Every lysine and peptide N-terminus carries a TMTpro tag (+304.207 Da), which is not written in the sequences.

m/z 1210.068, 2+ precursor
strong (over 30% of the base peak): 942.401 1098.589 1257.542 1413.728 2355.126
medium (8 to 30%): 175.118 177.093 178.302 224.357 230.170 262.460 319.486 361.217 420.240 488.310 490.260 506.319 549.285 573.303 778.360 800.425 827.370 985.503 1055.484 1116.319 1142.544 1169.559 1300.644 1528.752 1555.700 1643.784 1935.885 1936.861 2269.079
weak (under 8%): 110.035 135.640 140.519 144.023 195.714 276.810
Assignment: DEYDDLSDLNAVQM[Oxidation]ESVR, 99%
Modifications: oxidation on M14
Molecular formula: C94[13C]7H160N24[15N]2O40S
Share of listed intensity explained: 61%
Cleavages seen: 10 of 17
From protein: Membrane-associated progesterone receptor component 2 (Pgrmc2, Q80UU9)
Residues: 161-178
Neutral mass: 2418.121 Da
Residues the ladder does not order: Y3-D4, S7-D8, L9-A11, V12-M14, S16-V17
What each peak is: 1098.589 (y10-CH4SO), 942.401 (b5), 1413.728 (y13-CH4SO), 1257.542 (b8), 420.240 (b1), 1528.752 (y14-CH4SO), 549.285 (b2), 827.370 (b4), 175.118 (y1), 1055.484 (b6), 1300.644 (y12-CH4SO), 1555.700 (b11), 361.217 (y3), 1935.885 (y17-CH4SO), 1643.784 (y15-CH4SO), 985.503 (y9-CH4SO), 800.425 (y7-CH4SO), 490.260 (y4)

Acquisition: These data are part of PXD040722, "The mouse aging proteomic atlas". Biological source: Mus musculus. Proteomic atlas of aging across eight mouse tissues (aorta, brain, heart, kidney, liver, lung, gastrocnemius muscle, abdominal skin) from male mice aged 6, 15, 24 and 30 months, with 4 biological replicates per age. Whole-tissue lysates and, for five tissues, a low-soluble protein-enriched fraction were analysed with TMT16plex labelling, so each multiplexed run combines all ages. Experimental condition: strain: C57BL/6J; genotype: wild type; mixed in run: ages 6, 15, 24 and 30 months. The digest was prepared with trypsin. Instrument for these spectra: Orbitrap Fusion Lumos.